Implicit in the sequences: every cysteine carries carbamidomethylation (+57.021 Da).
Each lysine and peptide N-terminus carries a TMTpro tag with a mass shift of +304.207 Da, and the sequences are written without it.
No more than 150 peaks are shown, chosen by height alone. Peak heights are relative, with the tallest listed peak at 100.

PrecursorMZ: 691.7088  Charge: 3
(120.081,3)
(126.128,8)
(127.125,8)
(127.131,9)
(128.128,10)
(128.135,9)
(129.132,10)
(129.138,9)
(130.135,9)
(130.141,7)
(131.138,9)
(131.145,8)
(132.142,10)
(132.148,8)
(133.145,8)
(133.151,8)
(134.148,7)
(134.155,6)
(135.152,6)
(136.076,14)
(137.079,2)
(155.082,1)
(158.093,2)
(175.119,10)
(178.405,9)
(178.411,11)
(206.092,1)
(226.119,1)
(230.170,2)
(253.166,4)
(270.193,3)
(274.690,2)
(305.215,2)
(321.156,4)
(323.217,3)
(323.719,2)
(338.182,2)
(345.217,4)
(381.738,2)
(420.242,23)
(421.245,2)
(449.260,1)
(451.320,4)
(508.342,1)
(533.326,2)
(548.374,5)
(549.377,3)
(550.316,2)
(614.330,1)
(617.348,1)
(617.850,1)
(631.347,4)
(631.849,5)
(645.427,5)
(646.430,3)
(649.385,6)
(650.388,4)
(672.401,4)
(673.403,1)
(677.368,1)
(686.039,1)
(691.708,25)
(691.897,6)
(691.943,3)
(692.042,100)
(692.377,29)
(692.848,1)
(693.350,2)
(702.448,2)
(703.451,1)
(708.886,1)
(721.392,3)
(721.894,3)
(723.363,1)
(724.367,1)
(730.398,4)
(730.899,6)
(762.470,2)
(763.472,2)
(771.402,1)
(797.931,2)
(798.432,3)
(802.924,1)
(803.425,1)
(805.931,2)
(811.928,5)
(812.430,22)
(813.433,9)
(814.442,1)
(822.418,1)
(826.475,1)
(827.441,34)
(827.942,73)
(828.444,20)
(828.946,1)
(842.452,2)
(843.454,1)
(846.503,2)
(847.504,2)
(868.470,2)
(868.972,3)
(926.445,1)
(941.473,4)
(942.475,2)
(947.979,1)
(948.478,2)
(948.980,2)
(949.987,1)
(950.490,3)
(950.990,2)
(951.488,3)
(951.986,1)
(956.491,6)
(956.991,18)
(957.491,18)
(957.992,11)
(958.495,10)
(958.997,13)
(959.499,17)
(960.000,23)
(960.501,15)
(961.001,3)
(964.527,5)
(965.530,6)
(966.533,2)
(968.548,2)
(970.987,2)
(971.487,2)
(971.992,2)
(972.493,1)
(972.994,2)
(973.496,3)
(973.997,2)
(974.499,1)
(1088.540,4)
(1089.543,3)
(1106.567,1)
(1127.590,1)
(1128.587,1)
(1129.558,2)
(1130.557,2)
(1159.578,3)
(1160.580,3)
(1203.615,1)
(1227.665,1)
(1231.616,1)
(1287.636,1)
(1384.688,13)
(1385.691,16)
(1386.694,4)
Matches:
  DIRPGAAFEPTYIYR: 99%
Elemental formula: C90[13C]7H146N22[15N]2O26
Share of listed intensity explained: 43%
Bond coverage: 12 of 14
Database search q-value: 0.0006
Protein: Ubiquitin carboxyl-terminal hydrolase 10 (USP10, Q14694)
Species: Homo sapiens
Neutral mass: 2072.105 Da
Stretches of unproven order: G5-A6, P10-T11
Assignments:
  120.081 imm. F
  126.128 reporter ion
  127.125 reporter ion
  127.131 reporter ion
  128.128 reporter ion
  128.135 reporter ion
  129.132 reporter ion
  129.138 reporter ion
  130.135 reporter ion
  130.141 reporter ion
  131.138 reporter ion
  131.145 reporter ion
  132.142 reporter ion
  132.148 reporter ion
  133.145 reporter ion
  133.151 reporter ion
  134.148 reporter ion
  134.155 reporter ion
  135.152 reporter ion
  136.076 imm. Y
  137.079 imm. Y iso1
  158.093 y1-NH3
  175.119 y1
  226.119 internal-PGA
  305.215 cleaved tag
  321.156 y2-NH3
  338.182 y2
  345.217 b3(2+)
  420.242 b1
  421.245 b1 iso1
  449.260 b6-NH3(2+)
  533.326 b2
  614.330 y4
  631.347 b9(2+)
  631.849 b9(2+) iso1
  672.401 b3-NH3
  673.403 b3-NH3 iso1
  691.708 precursor(3+)
  721.392 b11-H2O(2+)
  721.894 b11-H2O(2+) iso1
  730.398 b11(2+)
  730.899 b11(2+) iso1
  802.924 b12-H2O(2+)
  803.425 b12-H2O(2+) iso1
  811.928 b12(2+)
  812.430 y6
  813.433 y6 iso1
  814.442 y6 iso2
  826.475 b5-NH3
  827.441 y14(2+)
  868.470 b13(2+)
  868.972 b13(2+) iso1
  941.473 y7
  942.475 y7 iso1
  968.548 b7-NH3
  1088.540 y8
  1089.543 y8 iso1
  1159.578 y9
  1160.580 y9 iso1
  1287.636 y11
  1384.688 y12
  1385.691 y12 iso1
  1386.694 y12 iso2

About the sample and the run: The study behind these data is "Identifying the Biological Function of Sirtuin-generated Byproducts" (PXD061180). This sample is of Homo sapiens origin. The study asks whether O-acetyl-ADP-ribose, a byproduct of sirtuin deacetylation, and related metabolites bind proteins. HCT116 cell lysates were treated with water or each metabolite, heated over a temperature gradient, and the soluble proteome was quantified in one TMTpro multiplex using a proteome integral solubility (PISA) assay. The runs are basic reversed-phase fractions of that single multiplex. Sample conditions: strain: HCT116; material: cell lysate; extract: soluble fraction after 48-58 °C heat gradient; multiplexed treatments: water control, O-acetyl-ADP-ribose, ADP-ribose, nicotinamide, NAD, AMP (1 mM each). The peptides come from proteins digested with trypsin. Acquisition details: instrument Orbitrap Fusion Lumos, fragmentation HCD.